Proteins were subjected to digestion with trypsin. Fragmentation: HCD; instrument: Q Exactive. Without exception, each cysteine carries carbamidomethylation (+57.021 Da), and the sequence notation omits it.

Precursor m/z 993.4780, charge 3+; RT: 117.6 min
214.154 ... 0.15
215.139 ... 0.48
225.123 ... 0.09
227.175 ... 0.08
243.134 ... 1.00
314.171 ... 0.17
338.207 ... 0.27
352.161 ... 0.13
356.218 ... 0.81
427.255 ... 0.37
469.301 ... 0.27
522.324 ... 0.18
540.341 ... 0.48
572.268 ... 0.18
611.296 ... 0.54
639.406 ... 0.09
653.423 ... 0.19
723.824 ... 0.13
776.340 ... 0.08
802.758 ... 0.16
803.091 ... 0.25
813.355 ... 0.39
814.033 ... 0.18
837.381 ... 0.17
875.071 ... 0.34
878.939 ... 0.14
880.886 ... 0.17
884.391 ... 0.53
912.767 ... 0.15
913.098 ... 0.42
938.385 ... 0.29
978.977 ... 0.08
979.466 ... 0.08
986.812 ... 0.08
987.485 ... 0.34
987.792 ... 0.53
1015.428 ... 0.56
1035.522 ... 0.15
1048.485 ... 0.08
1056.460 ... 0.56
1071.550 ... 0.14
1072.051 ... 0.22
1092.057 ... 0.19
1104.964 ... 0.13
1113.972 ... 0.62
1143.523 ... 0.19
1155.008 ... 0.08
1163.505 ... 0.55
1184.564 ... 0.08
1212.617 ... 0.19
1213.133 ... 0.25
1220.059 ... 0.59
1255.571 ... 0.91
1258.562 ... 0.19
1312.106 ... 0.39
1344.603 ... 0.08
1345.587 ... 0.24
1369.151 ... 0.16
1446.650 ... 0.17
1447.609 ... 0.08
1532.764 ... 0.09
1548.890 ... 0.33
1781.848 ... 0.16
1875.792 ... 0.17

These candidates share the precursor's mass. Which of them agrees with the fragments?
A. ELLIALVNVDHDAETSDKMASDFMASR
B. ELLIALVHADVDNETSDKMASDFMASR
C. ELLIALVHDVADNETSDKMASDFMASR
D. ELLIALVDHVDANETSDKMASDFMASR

Chosen: D (ELLIALVDHVDANETSDKMASDFMASR). For the b and y ions, the match counts are 21 for A, 21 for B, 23 for C and 25 for D.

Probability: 99%
Peak identities: 243.134 is b2, 1255.571 is y23^2, 356.218 is b3, 1113.972 is y20^2, 1220.059 is y22^2, 1056.460 is y19^2, 1015.428 is y9, 1163.505 is y21^2, 611.296 is y5, 884.391 is y8, 987.792 is parent-NH3^3, 215.139 is a2, 540.341 is b5, 913.098 is y25^3 M+1, 1312.106 is y24^2, 813.355 is y7, 875.071 is y24^3, 987.485 is parent-H2O^3, 938.385 is y17^2, 338.207 is b3-H2O, 469.301 is b4, 1345.587 is y12, 1143.523 is y10, 1258.562 is y11, 653.423 is b6, 572.268 is y10^2, 522.324 is b5-H2O, 1875.792 is y17, 1446.650 is y13, 880.886 is y16^2, 912.767 is y25^3, 1104.964 is y20-H2O^2, 723.824 is y13^2, 352.161 is internal VDH, 225.123 is b2-H2O, 227.175 is internal LL, 1184.564 is b22^2, 1155.008 is y21-NH3^2